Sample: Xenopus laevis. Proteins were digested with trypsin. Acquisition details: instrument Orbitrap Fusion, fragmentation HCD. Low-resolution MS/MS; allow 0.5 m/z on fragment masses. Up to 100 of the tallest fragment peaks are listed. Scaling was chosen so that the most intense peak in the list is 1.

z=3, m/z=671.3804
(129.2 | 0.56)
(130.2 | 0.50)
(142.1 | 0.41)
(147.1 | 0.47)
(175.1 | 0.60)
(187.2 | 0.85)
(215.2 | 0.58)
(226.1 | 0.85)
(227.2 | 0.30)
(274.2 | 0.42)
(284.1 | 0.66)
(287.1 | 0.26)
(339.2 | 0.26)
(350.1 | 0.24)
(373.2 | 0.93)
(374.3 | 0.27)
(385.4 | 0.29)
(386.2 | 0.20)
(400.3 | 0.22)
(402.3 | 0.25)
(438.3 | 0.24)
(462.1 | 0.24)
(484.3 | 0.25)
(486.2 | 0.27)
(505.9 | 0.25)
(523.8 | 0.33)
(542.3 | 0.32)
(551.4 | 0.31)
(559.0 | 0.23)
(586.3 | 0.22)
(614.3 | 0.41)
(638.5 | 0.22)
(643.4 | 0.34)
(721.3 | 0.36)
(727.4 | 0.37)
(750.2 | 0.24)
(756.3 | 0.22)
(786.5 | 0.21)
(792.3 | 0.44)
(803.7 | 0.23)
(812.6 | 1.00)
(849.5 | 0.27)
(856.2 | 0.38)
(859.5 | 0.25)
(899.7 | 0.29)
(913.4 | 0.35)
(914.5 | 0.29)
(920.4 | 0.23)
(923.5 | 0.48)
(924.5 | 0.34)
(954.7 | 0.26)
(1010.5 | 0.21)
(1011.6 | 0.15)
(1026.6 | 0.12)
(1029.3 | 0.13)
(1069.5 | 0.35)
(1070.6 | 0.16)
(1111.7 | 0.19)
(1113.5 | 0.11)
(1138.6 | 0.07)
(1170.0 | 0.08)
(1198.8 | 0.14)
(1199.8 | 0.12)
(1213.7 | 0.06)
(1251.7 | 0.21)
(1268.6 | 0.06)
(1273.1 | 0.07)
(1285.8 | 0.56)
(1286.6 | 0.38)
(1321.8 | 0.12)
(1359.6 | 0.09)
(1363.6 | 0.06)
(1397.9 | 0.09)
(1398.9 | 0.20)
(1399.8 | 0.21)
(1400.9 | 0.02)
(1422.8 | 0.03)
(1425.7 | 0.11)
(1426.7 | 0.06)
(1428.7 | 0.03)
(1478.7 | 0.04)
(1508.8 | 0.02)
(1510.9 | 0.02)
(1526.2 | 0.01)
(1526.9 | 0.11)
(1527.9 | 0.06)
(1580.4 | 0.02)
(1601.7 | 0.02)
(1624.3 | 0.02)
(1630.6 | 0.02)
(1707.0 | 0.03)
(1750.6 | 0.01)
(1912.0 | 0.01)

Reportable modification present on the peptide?
Negative.

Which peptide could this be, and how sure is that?
LTSSPQISSTSPVIKIPEK
Confidence: 99%

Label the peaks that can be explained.
129.2: y1-H2O, 147.1: y1, 187.2: a2, 215.2: b2, 274.2: a3, 284.1: b3-H2O, 373.2: y3, 374.3: y3 isotope, 400.3: y11+++, 486.2: y4 or b5, 505.9: y9++, 542.3: y15+++, 586.3: a6, 614.3: y5 or b6, 643.4: y12++ or b13++, 727.4: y6 or b7, 803.7: y15-H2O++, 812.6: y15++, 856.2: y16++, 899.7: y17++, 923.5: y8, 924.5: y8 isotope, 1010.5: y9, 1011.6: y9 isotope, 1111.7: y10, 1198.8: y11, 1199.8: y11 isotope, 1285.8: y12 or b13, 1398.9: y13, 1399.8: y13 isotope, 1526.9: y14 or b15

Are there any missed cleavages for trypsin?
The peptide has 1, after K15.

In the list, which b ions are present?
b2.